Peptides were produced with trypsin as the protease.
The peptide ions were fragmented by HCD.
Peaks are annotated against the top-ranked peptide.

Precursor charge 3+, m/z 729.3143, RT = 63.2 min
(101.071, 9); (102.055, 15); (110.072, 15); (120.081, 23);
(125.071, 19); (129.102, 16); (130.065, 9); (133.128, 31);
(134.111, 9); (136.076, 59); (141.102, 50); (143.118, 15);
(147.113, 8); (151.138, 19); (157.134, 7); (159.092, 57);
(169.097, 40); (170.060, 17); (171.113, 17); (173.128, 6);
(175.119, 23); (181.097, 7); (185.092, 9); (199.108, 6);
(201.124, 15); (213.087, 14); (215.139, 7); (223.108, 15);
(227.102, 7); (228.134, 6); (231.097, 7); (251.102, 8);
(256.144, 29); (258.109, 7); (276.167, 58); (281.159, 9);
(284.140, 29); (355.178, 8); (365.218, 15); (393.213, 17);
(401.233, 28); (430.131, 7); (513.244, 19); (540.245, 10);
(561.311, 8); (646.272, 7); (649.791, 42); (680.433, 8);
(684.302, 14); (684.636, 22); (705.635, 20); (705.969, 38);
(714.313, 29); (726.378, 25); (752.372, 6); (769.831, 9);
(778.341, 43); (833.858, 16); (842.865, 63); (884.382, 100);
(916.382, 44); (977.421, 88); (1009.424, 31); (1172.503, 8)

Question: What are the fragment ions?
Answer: {"y1": 175.119, "y2": 276.167, "y4": 561.311, "y4++": 281.159, "y7++": 513.244, "y10++": 649.791, "y11++": 714.313, "y12++": 778.341, "y13++": 842.865, "y14++": 916.382, "y15++": 1009.424, "y16+++": 705.635, "b2": 169.097, "b3": 355.178, "y12-NH3++": 769.831, "y13-H2O++": 833.858, "y14-CH4SO++": 884.382, "y15-CH4SO++": 977.421, "a2": 141.102, "int ET-H2O": 213.087, "int ET": 231.097, "int PW-CO": 256.144, "int EQ": 258.109, "int PW": 284.140, "Q immonium": 101.071, "E immonium": 102.055, "Y immonium": 136.076, "W immonium": 159.092, "y16+++ 13C": 705.969}

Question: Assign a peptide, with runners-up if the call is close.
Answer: APWM(ox)EQEGSEYWDRETR (high)